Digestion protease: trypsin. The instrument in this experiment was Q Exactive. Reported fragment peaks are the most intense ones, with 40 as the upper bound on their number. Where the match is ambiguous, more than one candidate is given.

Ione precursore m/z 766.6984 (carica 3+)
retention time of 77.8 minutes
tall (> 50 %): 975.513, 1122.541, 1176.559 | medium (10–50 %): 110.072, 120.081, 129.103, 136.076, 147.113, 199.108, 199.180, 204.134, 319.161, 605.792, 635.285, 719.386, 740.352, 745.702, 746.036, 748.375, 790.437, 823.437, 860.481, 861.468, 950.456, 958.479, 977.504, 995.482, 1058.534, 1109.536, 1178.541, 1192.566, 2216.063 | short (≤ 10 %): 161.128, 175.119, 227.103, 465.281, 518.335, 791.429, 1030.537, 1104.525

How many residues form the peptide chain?
19 residues long.

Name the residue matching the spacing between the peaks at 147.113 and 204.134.
Subtraction gives 57.021, which matches the residue mass of glycine (G) (57.021).

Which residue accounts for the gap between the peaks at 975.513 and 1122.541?
It works out to 147.028, which fits methionine (M) with oxidation (residue mass 147.035).

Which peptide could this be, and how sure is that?
RLWYELNM(ox)PEC(cam)ASSLLDGK
Match probability: 0.99

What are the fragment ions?
129.103  y1-H2O
136.076  imm. Y
147.113  y1
199.108  int(PE-CO)
204.134  y2
227.103  int(PE)
319.161  y3
719.386  y7
748.375  b5
790.437  y8
861.468  b6
950.456  y9
958.479  b7-NH3
975.513  b7
1104.525  b8-H2O
1122.541  b8
1176.559  y11

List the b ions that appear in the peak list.
b5, b6, b7 and b8.

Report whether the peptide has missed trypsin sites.
1, C-terminal to R1.